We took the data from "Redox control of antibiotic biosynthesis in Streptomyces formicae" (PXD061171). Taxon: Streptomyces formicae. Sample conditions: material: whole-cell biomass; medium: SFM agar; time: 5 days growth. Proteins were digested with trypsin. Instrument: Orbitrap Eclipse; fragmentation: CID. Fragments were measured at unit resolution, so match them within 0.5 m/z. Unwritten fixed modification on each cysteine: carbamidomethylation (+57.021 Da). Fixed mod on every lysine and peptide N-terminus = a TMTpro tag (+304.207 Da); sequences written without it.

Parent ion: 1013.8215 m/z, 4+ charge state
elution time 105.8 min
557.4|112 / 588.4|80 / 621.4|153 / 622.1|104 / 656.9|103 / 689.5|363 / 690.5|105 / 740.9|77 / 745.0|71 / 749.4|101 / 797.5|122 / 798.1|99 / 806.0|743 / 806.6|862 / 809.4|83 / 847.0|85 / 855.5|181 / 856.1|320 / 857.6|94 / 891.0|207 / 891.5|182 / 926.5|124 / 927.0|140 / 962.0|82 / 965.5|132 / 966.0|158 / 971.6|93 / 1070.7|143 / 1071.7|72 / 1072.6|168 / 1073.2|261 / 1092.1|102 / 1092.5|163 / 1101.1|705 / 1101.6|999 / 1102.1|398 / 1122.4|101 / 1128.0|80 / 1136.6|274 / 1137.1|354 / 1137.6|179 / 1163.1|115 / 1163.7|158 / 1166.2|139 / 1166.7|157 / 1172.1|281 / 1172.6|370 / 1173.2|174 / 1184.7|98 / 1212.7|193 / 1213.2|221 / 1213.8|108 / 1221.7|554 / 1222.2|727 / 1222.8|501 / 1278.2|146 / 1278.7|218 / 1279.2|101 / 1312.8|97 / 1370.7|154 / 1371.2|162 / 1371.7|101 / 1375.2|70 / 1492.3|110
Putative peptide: LGLTPANVNGAGQIVAAGTLEQLAALAEDKPEGVR (99%)
Chemical formula: C165[13C]14H301N45[15N]4O56
Share of listed intensity explained: 40%
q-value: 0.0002
Source protein: Malonyl CoA-acyl carrier protein transacylase (KY5_2465, A0A291Q7L2)
Residues: 144-178
Protein's organism: Streptomyces formicae
Observed mass: 4051.257 Da
Fragment assignments:
557.4  y5
745.0  y11 2+
965.5  y15 2+
1072.6  y17 2+ +TL
1101.6  y18 2+ +G
1136.6  y19 2+ +A
1172.1  y20 2+ +A
1222.2  y21 2+ +V
1278.7  y22 2+ +I
1371.2  y24 2+ +GQ
588.4  b3 +LGL
689.5  b4 +T
857.6  b6 +PA
971.6  b7 +N
1070.7  b8 +V
1184.7  b9 +N
1312.8  b11 +GA
806.0  b14 2+ +GQI
927.0  b17 2+ +VAA
1375.2  b26 2+
1166.7  b9-H2O
1212.7  y34 3+ or y21-H2O 2+
690.5  b4 iso1
1071.7  b8 iso1